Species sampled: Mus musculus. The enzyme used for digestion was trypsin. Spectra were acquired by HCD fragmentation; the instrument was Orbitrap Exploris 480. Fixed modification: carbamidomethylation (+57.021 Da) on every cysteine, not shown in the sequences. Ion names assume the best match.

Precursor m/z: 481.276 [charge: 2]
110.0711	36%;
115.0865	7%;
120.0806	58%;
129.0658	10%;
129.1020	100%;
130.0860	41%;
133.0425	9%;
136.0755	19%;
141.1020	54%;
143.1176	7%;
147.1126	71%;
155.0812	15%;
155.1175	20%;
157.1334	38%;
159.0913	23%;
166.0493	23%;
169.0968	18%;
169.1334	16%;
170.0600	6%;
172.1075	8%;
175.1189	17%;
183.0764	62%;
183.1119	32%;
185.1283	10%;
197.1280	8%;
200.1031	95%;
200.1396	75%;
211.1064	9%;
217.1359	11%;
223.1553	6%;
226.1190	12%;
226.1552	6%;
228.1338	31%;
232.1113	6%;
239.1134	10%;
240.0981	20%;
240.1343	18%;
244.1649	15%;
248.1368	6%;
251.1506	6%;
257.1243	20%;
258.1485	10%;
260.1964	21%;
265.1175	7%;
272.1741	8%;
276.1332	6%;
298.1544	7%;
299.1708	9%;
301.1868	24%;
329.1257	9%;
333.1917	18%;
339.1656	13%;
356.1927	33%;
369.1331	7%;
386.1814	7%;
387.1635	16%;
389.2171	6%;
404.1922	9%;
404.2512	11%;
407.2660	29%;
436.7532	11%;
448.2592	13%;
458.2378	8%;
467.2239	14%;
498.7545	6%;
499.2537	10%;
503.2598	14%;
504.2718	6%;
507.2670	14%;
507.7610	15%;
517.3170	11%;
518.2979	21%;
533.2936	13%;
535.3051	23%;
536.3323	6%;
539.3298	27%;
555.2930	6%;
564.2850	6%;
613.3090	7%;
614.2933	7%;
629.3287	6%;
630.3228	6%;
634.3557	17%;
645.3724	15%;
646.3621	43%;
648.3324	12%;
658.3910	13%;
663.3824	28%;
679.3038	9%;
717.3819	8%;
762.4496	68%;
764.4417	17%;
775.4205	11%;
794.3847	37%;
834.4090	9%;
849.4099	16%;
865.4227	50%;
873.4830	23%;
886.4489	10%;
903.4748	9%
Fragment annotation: 147.1126 y1+ +K, 260.1964 y2+ +L, 407.2660 y3+ +F, 663.3824 y5+ +QQ, 762.4496 y6+ +V, 200.1031 b2+ +AQ, 299.1708 b3+ +V, 555.2930 b5+ +QQ, 129.1020 y1-H2O+, 130.0860 y1-NH3+, 518.2979 y4-NH3+, 646.3621 y5-NH3+, 873.4830 y7-NH3+, 183.0764 b2-NH3+, 172.1075 a2+, 356.1927 int. QVQ, 389.2171 int. QFL, 404.1922 int. QQF, 503.2598 int. VQQF, 120.0806 imm. F
Proposed sequence: AQVQQFLK
Match confidence: 99%
PTMs: none
Theoretical neutral mass: 960.5393 Da
Explained intensity: 38%
Backbone bonds with an ion: 5 of 7
Residues the ladder does not order: A1-Q2